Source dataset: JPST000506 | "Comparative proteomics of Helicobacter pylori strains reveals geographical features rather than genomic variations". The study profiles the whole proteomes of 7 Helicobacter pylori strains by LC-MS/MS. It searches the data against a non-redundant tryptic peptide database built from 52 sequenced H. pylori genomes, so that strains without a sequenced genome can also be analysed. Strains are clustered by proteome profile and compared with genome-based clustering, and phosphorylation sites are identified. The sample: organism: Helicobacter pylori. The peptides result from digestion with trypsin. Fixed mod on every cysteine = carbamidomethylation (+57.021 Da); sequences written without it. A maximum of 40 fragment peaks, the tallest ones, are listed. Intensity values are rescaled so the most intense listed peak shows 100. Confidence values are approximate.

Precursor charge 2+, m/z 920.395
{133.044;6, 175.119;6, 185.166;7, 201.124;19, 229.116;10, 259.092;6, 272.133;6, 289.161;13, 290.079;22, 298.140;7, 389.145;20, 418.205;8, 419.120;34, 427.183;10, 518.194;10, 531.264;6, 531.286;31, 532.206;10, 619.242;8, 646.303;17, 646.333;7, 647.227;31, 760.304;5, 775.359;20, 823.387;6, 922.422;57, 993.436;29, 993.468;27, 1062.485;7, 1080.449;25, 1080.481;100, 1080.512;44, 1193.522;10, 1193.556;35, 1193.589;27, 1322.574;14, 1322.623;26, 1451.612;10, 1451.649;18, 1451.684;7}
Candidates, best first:
1. DLCEEISAFEDLENR: very strong, 99%
PTMs: only the fixed ones; Elemental formula: C76H118N20O31S; Calculated mass: 1838.7993 Da; Backbone bonds with an ion: 13 of 14; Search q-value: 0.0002; Residues the ladder does not order: D1-L2
Interpreted peaks:
175.119  y1
289.161  y2
418.205  y3
531.286  y4
646.303  y5
775.359  y6
922.422  y7
993.468  y8
1080.481  y9
1193.589  y10
1322.623  y11
1451.649  y12
229.116  b2
389.145  b3
518.194  b4
647.227  b5
760.304  b6
272.133  y2-NH3
1062.485  y9-H2O
201.124  a2
259.092  internal EE
290.079  internal CE
419.120  internal CEE
532.206  internal LCEE